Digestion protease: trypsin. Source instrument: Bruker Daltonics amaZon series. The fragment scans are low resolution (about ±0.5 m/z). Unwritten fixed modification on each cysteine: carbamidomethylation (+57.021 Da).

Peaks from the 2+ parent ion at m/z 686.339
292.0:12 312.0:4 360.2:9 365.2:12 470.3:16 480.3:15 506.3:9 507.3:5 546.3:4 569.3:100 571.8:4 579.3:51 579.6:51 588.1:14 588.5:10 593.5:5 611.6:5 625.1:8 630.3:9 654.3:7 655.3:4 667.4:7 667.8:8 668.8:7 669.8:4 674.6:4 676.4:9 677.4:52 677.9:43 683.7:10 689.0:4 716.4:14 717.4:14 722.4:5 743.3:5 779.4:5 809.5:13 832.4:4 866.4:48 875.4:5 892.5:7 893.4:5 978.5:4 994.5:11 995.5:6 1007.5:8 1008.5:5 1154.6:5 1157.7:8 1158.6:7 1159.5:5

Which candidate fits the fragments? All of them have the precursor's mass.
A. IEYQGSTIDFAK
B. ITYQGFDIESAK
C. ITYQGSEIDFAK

C, which is ITYQGSEIDFAK. Tally of matched b and y ions: 8 for A, 7 for B and 14 for C.

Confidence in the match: 99%
Annotated peaks:
ion	m/z
y3	365.2
y4	480.3
y5	593.5
y6	722.4
y7	809.5
y8	866.4
y9	994.5
y10(2+)	579.6
b4	506.3
b7	779.4
b8	892.5
b9	1007.5
b10	1154.6
b3-H2O	360.2
b5-NH3	546.3
b8-NH3	875.4
p-H2O(2+)	677.4
b8 M+1	893.4
y9 M+1	995.5
b9 M+1	1008.5